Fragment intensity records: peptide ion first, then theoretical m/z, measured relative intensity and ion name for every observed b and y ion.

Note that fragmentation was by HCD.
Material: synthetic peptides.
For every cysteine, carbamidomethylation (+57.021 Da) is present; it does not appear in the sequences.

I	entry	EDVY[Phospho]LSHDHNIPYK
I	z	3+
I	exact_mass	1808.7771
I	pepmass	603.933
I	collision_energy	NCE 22
733.83 , 100 <y11^2+>
783.36 , 60 <y12^2+>
612.31 , 47 <y10^2+>
555.77 , 38 <y9^2+>
840.87 , 21 <y13^2+>
245.08 , 20 <b2>
407.23 , 17 <y3>
512.25 , 12 <y8^2+>
386.21 , 7 <y6^2+>
832.34 , 6 <b13^2+>
147.11 , 5 <y1>
634.36 , 5 <y5>
702.29 , 5 <b11^2+>
344.15 , 4 <b3>
443.72 , 4 <y7^2+>
520.31 , 3 <y4>
771.41 , 3 <y6>
310.18 , 2 <y2>
750.81 , 2 <b12^2+>
END

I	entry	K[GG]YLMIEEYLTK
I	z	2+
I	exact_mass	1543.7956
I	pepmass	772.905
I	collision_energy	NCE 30
1139.60 , 100 <y9>
1026.52 , 70 <y8>
519.29 , 49 <b3>
895.48 , 39 <y7>
782.39 , 30 <y6>
248.16 , 27 <y2>
406.21 , 25 <b2>
1302.67 , 25 <y10>
650.33 , 18 <b4>
524.31 , 17 <y4>
653.35 , 15 <y5>
361.24 , 13 <y3>
763.42 , 12 <b5>
147.11 , 11 <y1>
1021.50 , 11 <b7>
1184.57 , 7 <b8>
892.46 , 5 <b6>
1297.65 , 4 <b9>
END

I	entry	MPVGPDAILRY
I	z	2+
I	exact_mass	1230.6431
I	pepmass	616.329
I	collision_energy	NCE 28
550.81 , 100 <y10^2+>
904.49 , 57 <y8>
328.17 , 42 <b3>
1003.56 , 23 <y9>
847.47 , 21 <y7>
229.10 , 15 <b2>
385.19 , 14 <b4>
1100.61 , 11 <y10>
424.24 , 10 <y7^2+>
635.39 , 9 <y5>
502.28 , 6 <y9^2+>
452.75 , 5 <y8^2+>
525.79 , 5 <b10^2+>
451.27 , 4 <y3>
564.35 , 4 <y4>
338.18 , 3 <y2>
597.27 , 2 <b6>
750.41 , 2 <y6>
182.08 , 1 <y1>
781.39 , 1 <b8>
END

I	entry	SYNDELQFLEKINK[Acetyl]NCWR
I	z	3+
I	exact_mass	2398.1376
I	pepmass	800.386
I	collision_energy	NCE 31
1075.03 , 100 <y16^2+>
919.42 , 68 <y6>
895.97 , 63 <y13^2+>
1032.50 , 50 <y7>
775.40 , 46 <y11^2+>
960.49 , 41 <y14^2+>
1160.60 , 39 <y8>
1018.01 , 33 <y15^2+>
1402.73 , 32 <y10>
1289.64 , 30 <y9>
251.10 , 19 <b2>
839.43 , 18 <y12^2+>
175.12 , 15 <y1>
635.27 , 15 <y4>
1549.79 , 12 <y11>
701.87 , 10 <y10^2+>
END

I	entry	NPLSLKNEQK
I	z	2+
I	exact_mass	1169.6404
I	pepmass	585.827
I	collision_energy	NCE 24
528.81 , 100 <y9^2+>
846.47 , 88 <y7>
325.19 , 38 <b3>
518.26 , 38 <y4>
147.11 , 25 <y1>
212.10 , 25 <b2>
275.17 , 25 <y2>
480.28 , 25 <y8^2+>
646.35 , 25 <y5>
759.44 , 25 <y6>
896.48 , 25 <b8>
959.55 , 25 <y8>
412.22 , 12 <b4>
END

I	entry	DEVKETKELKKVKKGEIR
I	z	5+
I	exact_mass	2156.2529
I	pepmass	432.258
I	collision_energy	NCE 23
479.31 , 100 <y8^2+>
245.08 , 15 <b2>
400.27 , 13 <y10^3+>
601.28 , 11 <b5>
319.88 , 9 <y8^3+>
415.27 , 7 <y7^2+>
562.68 , 6 <y14^3+>
443.29 , 5 <y11^3+>
600.83 , 5 <b10^2+>
605.38 , 5 <y15^3+>
443.59 , 4 <b11^3+>
474.27 , 4 <y4>
480.24 , 4 <b8^2+>
365.73 , 3 <y6^2+>
519.67 , 3 <y13^3+>
288.20 , 2 <y2>
344.15 , 2 <b3>
485.98 , 2 <y12^3+>
301.68 , 1 <y5^2+>
417.25 , 1 <y3>
472.24 , 1 <b4>
543.36 , 1 <y9^2+>
END

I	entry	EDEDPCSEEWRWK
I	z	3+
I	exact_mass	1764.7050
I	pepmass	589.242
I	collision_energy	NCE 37
639.29 , 100 <y9^2+>
1020.49 , 81 <y7>
675.37 , 46 <y4>
1180.52 , 45 <y8>
590.76 , 38 <y8^2+>
804.42 , 32 <y5>
933.46 , 26 <y6>
245.08 , 25 <b2>
333.19 , 21 <y2>
147.11 , 15 <y1>
489.29 , 14 <y3>
510.75 , 14 <y7^2+>
1277.57 , 11 <y9>
338.19 , 4 <y4^2+>
402.71 , 3 <y5^2+>
END

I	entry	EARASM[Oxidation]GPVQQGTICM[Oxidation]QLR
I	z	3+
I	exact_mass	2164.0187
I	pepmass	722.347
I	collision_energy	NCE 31
723.33 , 100 <y5>
721.86 , 74 <b14^2+>
719.31 , 65 <b7>
915.44 , 57 <b9>
994.48 , 57 <y8>
1043.49 , 30 <b10>
175.12 , 26 <y1>
662.29 , 26 <b6>
1122.54 , 26 <y9>
836.41 , 22 <y6>
937.46 , 22 <y7>
458.22 , 17 <b9^2+>
362.17 , 13 <y5^2+>
408.69 , 13 <b8^2+>
522.25 , 13 <b10^2+>
563.30 , 13 <y4>
1250.60 , 9 <y10>
416.26 , 4 <y3>
418.71 , 4 <y6^2+>
586.28 , 4 <b11^2+>
1171.55 , 4 <b11>
END

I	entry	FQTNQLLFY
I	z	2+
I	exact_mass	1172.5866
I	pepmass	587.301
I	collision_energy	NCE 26
329.15 , 100 <y2>
182.08 , 55 <y1>
845.45 , 47 <b7>
732.37 , 40 <b6>
619.28 , 20 <b5>
992.52 , 12 <b8>
276.13 , 5 <b2>
442.23 , 4 <y3>
555.32 , 3 <y4>
377.18 , 2 <b3>
491.22 , 2 <b4>
END

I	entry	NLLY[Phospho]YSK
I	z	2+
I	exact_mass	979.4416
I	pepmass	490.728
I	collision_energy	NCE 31
753.32 , 100 <y5>
640.24 , 64 <y4>
397.21 , 25 <y3>
228.13 , 21 <b2>
234.14 , 18 <y2>
147.11 , 9 <y1>
341.22 , 8 <b3>
866.41 , 8 <y6>
377.16 , 4 <y5^2+>
433.71 , 4 <y6^2+>
END

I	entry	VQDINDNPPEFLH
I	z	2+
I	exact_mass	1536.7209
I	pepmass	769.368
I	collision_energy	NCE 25
269.16 , 100 <y2>
1382.66 , 62 <b12>
739.38 , 32 <y6>
993.46 , 32 <b9>
642.32 , 18 <y5>
343.16 , 17 <b3>
799.36 , 17 <b7>
228.13 , 16 <b2>
685.32 , 16 <b6>
896.41 , 14 <b8>
1269.57 , 13 <b11>
1082.49 , 10 <y9>
1310.60 , 10 <y11>
416.23 , 7 <y3>
156.08 , 6 <y1>
853.42 , 6 <y7>
456.25 , 4 <b4>
968.45 , 4 <y8>
1195.57 , 3 <y10>
719.83 , 2 <y12^2+>
570.29 , 1 <b5>
END